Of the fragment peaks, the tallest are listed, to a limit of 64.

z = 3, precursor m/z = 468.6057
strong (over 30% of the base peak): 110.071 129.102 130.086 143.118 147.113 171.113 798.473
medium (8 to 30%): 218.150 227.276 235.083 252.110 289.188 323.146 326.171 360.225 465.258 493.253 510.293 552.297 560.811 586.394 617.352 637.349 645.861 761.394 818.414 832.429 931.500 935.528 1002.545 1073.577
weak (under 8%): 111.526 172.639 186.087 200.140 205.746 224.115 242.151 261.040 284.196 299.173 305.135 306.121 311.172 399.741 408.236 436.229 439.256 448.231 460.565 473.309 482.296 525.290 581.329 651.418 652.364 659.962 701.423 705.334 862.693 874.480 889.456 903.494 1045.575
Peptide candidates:
- LGLANHPDLIAAAK, probability 0.99
Precursor mass error: +1.4 ppm; Cleavages seen: 13 of 13; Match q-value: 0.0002; Termini: one end was not made by the enzyme
Explained peaks: y(1) at 147.113, y(2) at 218.150, y(3) at 289.188, y(4) at 360.225, y(5) at 473.309, y(6) at 586.394, y(7) at 701.423, y(8) at 798.473, y(8)(2+) at 399.741, y(9) at 935.528, y(10)(2+) at 525.290, y(11)(2+) at 560.811, y(12)(2+) at 617.352, y(13)(2+) at 645.861, b(2) at 171.113, b(3) at 284.196, b(8) at 818.414, b(9) at 931.500, y(1)-H2O at 129.102, y(1)-NH3 at 130.086, y(2)-H2O at 200.140, y(11)-NH3(2+) at 552.297, y(13)-NH3(2+) at 637.349, a(2) at 143.118, int(AN) at 186.087, int(NH-CO) at 224.115, int(GLA) at 242.151, int(NH) at 252.110, int(LAN) at 299.173, int(ANH) at 323.146, int(PDL) at 326.171, int(LANH) at 436.229, int(PDLI) at 439.256, int(PDLIA) at 510.293, int(PDLIAA) at 581.329, immonium H at 110.071

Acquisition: Proteins were proteolysed with trypsin. Method used for fragmentation: HCD.